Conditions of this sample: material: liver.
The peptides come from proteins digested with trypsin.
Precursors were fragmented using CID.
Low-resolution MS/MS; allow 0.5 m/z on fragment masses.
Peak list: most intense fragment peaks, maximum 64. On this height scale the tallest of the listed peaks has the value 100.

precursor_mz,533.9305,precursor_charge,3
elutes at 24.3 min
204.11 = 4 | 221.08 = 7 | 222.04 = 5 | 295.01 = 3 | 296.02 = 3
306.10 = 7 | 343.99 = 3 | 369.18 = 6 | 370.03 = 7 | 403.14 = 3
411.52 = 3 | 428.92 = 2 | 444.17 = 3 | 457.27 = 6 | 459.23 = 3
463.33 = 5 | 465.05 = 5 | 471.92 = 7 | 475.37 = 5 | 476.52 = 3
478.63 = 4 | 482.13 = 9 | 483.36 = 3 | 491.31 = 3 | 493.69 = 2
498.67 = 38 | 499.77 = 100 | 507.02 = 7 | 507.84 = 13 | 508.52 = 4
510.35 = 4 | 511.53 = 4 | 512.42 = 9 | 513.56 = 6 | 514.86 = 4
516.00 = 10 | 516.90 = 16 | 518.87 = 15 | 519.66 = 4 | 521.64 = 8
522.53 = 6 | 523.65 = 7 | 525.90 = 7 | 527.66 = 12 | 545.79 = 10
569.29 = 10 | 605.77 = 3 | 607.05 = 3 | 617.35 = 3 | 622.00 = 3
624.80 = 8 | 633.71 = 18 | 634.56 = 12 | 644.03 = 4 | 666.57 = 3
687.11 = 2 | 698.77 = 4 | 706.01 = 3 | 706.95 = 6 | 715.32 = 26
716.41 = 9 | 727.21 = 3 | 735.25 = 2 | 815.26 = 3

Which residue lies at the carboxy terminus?
Lysine, written K.

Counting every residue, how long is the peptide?
Peptide length = 14 residues.

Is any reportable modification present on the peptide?
Yes. Modification entry: carbamidomethylation on the N-terminus.

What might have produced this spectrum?
(+57.02)-IYESHVGISSHEGK
How sure: highly likely, 85%
Alternatives: none of these [less likely, 15%]

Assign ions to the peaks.
204.11: y2
463.33: b3
516.90: y10-H2O^2
569.29: y11^2
633.71: y12^2
715.32: y13^2